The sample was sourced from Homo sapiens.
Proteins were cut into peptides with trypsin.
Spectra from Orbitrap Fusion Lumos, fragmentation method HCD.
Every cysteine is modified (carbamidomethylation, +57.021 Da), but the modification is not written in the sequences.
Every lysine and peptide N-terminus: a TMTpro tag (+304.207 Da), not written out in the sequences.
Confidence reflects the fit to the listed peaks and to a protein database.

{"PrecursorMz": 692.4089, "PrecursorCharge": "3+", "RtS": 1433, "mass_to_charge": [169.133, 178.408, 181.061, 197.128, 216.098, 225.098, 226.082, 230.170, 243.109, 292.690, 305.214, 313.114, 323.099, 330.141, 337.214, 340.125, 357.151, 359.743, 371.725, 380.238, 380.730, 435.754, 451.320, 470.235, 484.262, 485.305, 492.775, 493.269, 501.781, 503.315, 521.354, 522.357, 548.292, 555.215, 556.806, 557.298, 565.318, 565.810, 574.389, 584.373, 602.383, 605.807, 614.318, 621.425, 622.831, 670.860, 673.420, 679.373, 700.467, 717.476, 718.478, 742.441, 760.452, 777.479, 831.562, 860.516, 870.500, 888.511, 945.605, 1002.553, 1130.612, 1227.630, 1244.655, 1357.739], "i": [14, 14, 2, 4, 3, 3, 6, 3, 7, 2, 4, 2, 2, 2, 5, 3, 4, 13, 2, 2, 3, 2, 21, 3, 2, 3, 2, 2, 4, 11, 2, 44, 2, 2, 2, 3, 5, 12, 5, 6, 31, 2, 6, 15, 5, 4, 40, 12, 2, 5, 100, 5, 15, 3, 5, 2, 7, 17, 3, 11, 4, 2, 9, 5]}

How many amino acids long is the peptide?
14 residues long.

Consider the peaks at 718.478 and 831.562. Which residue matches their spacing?
That is a gap of 113.084, so it matches leucine or isoleucine (L/I) (residue mass 113.084).

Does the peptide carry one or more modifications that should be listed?
None to report.

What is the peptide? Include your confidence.
PTVASQNQNLPVAK
How sure: 99%

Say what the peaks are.
451.320: y1, 522.357: y2, 621.425: y3, 718.478: y4, 359.743: y4^2+, 831.562: y5, 945.605: y6, 503.315: b2, 602.383: b3, 673.420: b4, 760.452: b5, 888.511: b6, 1002.553: b7, 1130.612: b8, 1244.655: b9, 1357.739: b10, 700.467: y4-H2O, 485.305: b2-H2O, 584.373: b3-H2O, 742.441: b5-H2O, 870.500: b6-H2O, 1227.630: b9-NH3, 574.389: a3, 860.516: a6, 169.133: PV-CO internal, 197.128: PV internal, 216.098: SQ internal, 243.109: QN internal, 330.141: SQN internal, 357.151: NQN internal, 470.235: NQNL internal, 305.214: tag ion